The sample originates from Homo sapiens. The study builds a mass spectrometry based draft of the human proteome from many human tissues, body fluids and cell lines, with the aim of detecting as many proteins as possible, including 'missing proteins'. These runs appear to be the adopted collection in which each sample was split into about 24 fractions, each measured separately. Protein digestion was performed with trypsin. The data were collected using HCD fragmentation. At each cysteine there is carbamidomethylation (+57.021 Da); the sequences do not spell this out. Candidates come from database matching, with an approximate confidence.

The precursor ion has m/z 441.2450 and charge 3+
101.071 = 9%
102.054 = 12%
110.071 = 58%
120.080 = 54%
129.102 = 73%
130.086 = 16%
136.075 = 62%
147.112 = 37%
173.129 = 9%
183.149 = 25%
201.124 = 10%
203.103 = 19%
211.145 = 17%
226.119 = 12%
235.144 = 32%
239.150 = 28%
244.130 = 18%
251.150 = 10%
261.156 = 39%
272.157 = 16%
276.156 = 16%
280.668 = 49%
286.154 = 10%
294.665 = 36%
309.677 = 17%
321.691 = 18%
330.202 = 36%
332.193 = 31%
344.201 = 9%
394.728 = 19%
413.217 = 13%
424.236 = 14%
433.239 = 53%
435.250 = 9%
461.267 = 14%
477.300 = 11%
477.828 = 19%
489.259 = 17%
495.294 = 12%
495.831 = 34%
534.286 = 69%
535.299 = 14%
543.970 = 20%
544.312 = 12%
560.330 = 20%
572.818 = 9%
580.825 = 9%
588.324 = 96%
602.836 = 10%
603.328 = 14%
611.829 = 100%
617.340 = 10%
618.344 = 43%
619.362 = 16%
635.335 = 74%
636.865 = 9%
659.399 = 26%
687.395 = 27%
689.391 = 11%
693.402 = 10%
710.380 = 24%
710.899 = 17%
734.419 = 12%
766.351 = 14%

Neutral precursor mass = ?
Taking the proton mass 1.00728 off the m/z and then multiplying by 3 gives 1320.713 Da.

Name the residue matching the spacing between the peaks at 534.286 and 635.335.
The spacing of 101.049 matches threonine (T), whose residue mass is 101.048.

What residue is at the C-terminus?
K, that is, lysine.

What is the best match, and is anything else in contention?
VGRFQVTTTANK (firm)

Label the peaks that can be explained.
m/z 101.07: Imm-Q
m/z 120.08: Imm-F
m/z 129.10: a2
m/z 130.09: y1-NH3
m/z 147.11: y1
m/z 173.13: int(VT-CO)
m/z 201.12: int(VT)
m/z 203.10: int(TT)
m/z 244.13: y2-NH3
m/z 261.16: y2
m/z 286.15: b5-NH3++
m/z 294.67: b5++
m/z 332.19: y3
m/z 344.20: b6++
m/z 394.73: b7++
m/z 433.24: y4
m/z 435.25: parent-H2O+++
m/z 489.26: int(GRFQ)
m/z 534.29: y5
m/z 560.33: a5
m/z 588.32: b5
m/z 602.84: y11-H2O++
m/z 603.33: y11-NH3++
m/z 611.83: y11++
m/z 635.34: y6
m/z 659.40: a6
m/z 687.40: b6

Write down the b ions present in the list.
b5, b6 and b7.